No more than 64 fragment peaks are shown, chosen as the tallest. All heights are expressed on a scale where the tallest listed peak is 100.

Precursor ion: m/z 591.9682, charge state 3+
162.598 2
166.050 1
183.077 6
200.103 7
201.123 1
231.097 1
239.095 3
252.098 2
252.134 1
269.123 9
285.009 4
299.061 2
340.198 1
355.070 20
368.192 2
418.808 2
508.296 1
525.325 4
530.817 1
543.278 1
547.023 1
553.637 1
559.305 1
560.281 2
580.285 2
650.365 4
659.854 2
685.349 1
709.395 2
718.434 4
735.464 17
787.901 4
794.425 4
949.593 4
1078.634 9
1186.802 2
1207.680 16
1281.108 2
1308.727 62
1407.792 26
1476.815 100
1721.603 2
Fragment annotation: y4 (525.33), y6 +PI (735.46), y8 +TL (949.59), y9 +E (1078.63), y10 +E (1207.68), y11 +T (1308.73), y12 +V (1407.79), y13(2+) +S[Phospho] (787.90), b2 +AQ (200.10), y4-NH3 (508.30), y6-NH3 (718.43), y9-H2O(2+) (530.82), y13-H3PO4 (1476.82), b2-NH3 (183.08), b3-H3PO4 (269.12), b4-H3PO4 (368.19), parent-H3PO4(3+) (559.31), internal VT (201.12), internal TE (231.10)
Sequence: AQS[Phospho]VTEETLPIPRPR
Certainty: high, 98%
Other candidates: none found
Modifications: phosphorylation on S3
Chemical formula: C73H125N22O27P
Calculated mass: 1772.8822 Da
Explained intensity: 81%
Observed mass: 1772.883 Da
Stretches of unproven order: A1-Q2, T8-L9, P10-I11, P12-R15

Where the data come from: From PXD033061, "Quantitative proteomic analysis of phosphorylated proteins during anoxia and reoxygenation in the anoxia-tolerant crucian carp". Species: Carassius carassius. Sample details: material: brain; extract: phosphopeptides (TiO2 enrichment). The proteins were cleaved with trypsin. What were the spectra measured on? Q Exactive.